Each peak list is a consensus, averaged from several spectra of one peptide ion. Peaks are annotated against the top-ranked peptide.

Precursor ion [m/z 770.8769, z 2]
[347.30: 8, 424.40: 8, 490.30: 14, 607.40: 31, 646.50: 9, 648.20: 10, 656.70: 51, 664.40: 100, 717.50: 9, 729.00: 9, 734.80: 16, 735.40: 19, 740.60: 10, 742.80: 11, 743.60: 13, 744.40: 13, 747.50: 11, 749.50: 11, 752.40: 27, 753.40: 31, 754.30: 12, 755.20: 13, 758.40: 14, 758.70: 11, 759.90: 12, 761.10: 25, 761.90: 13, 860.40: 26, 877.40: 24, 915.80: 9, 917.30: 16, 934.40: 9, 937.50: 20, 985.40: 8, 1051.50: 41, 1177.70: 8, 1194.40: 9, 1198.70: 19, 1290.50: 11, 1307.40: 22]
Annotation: y6 = 664.40, y11²⁺ = 656.70, y9 = 1051.50, y5 = 607.40, b7-NH3 = 860.40, b7 = 877.40, y8 = 937.50, y10 = 1198.70, b4 = 490.30, b8 = 934.40, b10 = 1194.40, y3 = 347.30, b10-NH3 = 1177.70
Ranked matches: {"DINFNC[Carbamidomethyl]IGPYLSK": 0.99}
Share of listed intensity explained: 49%
Backbone bonds with an ion: 7 of 12
Taxon: Schizosaccharomyces pombe
Order not fixed by the main ion series: D1-I2, C6-I7, P9-Y10, L11-K13

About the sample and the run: Sample from Schizosaccharomyces pombe. MS2 fragmentation method: CID. Fragment masses are of low resolution, good to about 0.5 m/z.